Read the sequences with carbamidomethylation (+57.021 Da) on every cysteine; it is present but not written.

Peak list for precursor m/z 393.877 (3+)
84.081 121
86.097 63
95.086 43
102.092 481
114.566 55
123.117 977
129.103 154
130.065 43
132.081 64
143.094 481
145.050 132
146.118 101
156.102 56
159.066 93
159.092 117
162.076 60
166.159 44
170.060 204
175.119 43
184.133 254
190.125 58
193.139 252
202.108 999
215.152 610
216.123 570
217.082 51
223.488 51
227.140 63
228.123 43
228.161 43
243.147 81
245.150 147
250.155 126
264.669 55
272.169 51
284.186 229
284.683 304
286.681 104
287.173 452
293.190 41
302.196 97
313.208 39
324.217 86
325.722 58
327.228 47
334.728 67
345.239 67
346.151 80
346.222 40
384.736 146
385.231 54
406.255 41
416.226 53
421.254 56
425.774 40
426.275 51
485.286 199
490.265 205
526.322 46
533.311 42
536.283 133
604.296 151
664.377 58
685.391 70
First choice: WSELKDFVR
Probability correct: 90%
Mods: none | Molecular formula: C55H82N14O15 | Bond coverage: 4 of 8 | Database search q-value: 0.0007 | Neutral mass: 1178.609 Da | Order not shown by the fragments: W1-L4, F7-V8
Annotation:
- y_1 +R, 175.12
- y_3 +FV, 421.25
- y_4 +D, 536.28
- y_5 +K, 664.38
- imm K-NH3, 84.08
- imm L/I, 86.10
- imm W, 159.09

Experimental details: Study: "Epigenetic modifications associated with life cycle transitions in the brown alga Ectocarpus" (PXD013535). Sample source (organism): Ectocarpus siliculosus. Cleaved with trypsin. Setup: Q Exactive HF-X, HCD.